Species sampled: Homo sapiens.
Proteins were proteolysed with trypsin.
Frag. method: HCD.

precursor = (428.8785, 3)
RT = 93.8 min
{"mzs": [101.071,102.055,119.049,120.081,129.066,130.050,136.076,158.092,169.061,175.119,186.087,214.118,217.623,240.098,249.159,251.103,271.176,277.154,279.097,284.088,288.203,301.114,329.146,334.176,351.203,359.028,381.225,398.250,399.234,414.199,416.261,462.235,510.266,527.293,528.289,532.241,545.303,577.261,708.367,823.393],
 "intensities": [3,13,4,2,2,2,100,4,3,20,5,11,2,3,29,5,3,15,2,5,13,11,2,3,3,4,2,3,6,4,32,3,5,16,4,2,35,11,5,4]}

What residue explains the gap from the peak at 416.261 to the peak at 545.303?
The spacing comes out at 129.042. That corresponds to glutamate (E), residue mass 129.043.

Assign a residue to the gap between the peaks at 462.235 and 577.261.
The match is aspartate (D): gap 115.026, residue mass 115.027.

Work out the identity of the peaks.
175.119  y1
288.203  y2
416.261  y3
545.303  y4
708.367  y5
823.393  y6
277.154  b2
334.176  b3
462.235  b4
577.261  b5
158.092  y1-NH3
271.176  y2-NH3
398.250  y3-H2O
399.234  y3-NH3
527.293  y4-H2O
249.159  a2
186.087  int(GQ)
251.103  int(DY-CO)
279.097  int(DY)
301.114  int(GQD)
414.199  int(LGQD)
101.071  Q immonium
102.055  E immonium
136.076  Y immonium

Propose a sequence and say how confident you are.
YLGQDYEQLR
Probability correct: 0.99